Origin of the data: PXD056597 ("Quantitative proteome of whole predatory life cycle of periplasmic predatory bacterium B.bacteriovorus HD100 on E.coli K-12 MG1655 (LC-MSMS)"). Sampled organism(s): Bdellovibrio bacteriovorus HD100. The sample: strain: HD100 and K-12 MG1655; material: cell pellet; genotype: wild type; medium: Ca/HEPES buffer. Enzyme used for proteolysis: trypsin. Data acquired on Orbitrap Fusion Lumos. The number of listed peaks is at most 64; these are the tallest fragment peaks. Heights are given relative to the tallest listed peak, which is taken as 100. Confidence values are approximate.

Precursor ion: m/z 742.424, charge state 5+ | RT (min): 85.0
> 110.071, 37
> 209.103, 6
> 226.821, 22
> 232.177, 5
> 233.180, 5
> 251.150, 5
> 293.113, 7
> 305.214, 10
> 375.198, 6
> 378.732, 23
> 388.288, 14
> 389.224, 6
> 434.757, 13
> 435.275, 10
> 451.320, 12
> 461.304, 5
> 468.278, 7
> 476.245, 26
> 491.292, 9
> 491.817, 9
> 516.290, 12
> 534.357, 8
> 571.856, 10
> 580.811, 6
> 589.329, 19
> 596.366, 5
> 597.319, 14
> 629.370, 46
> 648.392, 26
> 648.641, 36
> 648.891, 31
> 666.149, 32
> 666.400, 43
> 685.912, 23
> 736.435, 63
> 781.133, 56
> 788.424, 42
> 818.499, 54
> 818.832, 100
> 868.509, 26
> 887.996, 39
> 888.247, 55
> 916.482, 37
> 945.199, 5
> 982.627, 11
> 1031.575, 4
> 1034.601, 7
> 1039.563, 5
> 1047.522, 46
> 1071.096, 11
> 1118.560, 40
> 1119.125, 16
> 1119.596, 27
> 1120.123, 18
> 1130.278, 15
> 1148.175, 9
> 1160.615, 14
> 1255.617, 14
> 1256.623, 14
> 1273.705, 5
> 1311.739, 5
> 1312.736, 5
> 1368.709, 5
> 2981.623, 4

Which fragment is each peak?
110.071: imm. H; 305.214: tag ion; 375.198: y(3)+; 468.278: b(1)+; 476.245: y(4)+; 571.856: b(4)++; 589.329: y(5)+; 597.319: b(2)+; 629.370: b(5)++; 685.912: b(6)++; 736.435: b(7)++; 788.424: y(7)+; 818.499: b(13)+++; 818.832: b(13)+++ 13C; 916.482: y(8)+; 982.627: internal PPK[TMTpro]EIL; 1047.522: y(9)+; 1118.560: y(10)+; 1119.125: y(17)++; 1255.617: y(11)+; 1256.623: y(11)+ 13C; 1368.709: y(12)+

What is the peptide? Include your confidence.
[TMTpro]-YEIK[TMTpro]DLTPPK[TMTpro]EILHAMQAQITAER
Probability: 99%

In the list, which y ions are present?
y3, y4, y5, y7, y8, y9, y10, y11, y12 and y17.

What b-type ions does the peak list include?
b1, b2, b4, b5, b6, b7 and b13.

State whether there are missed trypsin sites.
After K4 and K10; 2 in total.

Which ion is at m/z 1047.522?
At m/z 1047.522 the ion is y(9)+, which denotes the last 9 residues (MQAQITAER), charge 1+.